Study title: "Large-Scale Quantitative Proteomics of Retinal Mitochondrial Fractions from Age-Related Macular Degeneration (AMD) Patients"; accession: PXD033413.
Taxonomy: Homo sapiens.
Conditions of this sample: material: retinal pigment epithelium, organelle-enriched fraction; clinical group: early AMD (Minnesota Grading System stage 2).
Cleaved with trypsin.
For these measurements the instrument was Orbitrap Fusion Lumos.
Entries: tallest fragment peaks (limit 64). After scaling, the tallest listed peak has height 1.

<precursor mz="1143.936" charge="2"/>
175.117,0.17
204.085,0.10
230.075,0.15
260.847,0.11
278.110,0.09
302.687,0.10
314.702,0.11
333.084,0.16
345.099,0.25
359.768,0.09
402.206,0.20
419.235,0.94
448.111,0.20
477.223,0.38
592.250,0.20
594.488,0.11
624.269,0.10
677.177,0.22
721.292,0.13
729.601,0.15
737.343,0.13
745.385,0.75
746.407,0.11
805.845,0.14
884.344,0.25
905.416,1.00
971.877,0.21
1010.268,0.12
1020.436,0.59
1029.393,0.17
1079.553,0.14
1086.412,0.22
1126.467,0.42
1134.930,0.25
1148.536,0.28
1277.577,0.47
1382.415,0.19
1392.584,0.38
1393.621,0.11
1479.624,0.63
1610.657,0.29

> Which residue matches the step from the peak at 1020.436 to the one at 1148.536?
Gap: 128.100 | Match: lysine (K) | Residue mass: 128.095

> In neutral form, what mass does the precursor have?
First m/z − 1.00728, then × 2: 2285.857 Da.

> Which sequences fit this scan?
DNDC[Carbamidomethyl]GDMSDEKDC[Carbamidomethyl]PTQPFR (firm, 99%)

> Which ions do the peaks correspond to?
175.12 → y1
230.08 → b2
333.08 → DC[Carbamidomethyl]G internal
345.10 → b3
402.21 → y3-NH3
419.24 → y3
448.11 → DC[Carbamidomethyl]GD internal
677.18 → b6
745.39 → y6
805.85 → y13(2+)
905.42 → y7
971.88 → y16(2+)
1010.27 → b9
1020.44 → y8
1029.39 → y17(2+)
1086.41 → y18(2+)
1134.93 → precursor-H2O(2+)
1148.54 → y9
1277.58 → y10
1382.42 → b12
1392.58 → y11
1479.62 → y12
1610.66 → y13